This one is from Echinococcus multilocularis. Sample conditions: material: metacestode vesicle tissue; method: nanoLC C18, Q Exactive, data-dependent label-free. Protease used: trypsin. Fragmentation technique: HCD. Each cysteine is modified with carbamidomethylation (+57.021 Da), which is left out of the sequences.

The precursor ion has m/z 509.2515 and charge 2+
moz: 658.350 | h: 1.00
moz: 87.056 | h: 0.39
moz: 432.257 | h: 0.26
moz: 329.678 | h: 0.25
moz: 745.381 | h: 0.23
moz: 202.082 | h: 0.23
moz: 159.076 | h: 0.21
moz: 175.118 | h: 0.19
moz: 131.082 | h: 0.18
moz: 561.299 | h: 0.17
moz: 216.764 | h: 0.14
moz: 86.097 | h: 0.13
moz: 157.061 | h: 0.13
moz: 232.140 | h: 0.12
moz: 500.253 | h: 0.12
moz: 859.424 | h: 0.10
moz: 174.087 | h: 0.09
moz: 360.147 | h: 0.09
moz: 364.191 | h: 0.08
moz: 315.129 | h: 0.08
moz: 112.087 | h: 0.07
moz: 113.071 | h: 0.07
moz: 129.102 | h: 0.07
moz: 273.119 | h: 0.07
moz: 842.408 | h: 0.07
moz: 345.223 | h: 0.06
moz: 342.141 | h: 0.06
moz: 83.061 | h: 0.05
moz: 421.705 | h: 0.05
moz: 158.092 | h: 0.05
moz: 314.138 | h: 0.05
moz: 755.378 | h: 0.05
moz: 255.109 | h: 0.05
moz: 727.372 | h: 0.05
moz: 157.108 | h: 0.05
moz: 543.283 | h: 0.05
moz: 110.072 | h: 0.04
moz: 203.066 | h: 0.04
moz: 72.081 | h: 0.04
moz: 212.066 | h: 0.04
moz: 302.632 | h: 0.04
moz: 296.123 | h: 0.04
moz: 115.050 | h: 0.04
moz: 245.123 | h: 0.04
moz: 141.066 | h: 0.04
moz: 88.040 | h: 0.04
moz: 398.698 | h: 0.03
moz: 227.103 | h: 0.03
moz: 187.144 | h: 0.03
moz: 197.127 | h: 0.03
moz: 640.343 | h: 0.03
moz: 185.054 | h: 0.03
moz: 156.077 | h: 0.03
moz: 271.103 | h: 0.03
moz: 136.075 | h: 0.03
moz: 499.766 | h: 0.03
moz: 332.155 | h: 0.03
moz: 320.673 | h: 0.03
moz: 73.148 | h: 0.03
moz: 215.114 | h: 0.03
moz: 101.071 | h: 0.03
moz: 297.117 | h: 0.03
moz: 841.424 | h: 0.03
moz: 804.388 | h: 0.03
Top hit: ASNSPESIGR - 99%
Formula: C40H68N14O17
Calculated monoisotopic mass: 1016.4887 Da
Mass error: -0.2 ppm
Explained intensity: 74%
Bonds covered: 8 of 9
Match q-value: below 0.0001
Source protein: Phosphatidylinositol-3-phosphatase SAC1 (EmuJ_001151400, A0A068YNK7)
Residues: 199-208
Precursor neutral mass: 1016.488 Da
Peaks accounted for: 658.350 = y6; 87.056 = immonium N; 432.257 = y4; 329.678 = y6++; 745.381 = y7; 202.082 = internal-SN; 159.076 = b2; 175.118 = y1; 131.082 = a2; 561.299 = y5; 86.097 = immonium L/I; 232.140 = y2; 859.424 = y8; 174.087 = internal-SN-CO; 360.147 = b4; 364.191 = y7-H2O++; 112.087 = immonium R-NH3; 273.119 = b3; 345.223 = y3; 342.141 = b4-H2O; 421.705 = y8-NH3++; 158.092 = y1-NH3; 255.109 = b3-H2O; 727.372 = y7-H2O; 157.108 = y1-H2O; 543.283 = y5-H2O; 245.123 = a3; 141.066 = b2-H2O; 227.103 = internal-PE; 640.343 = y6-H2O; 332.155 = a4; 320.673 = y6-H2O++; 215.114 = y2-NH3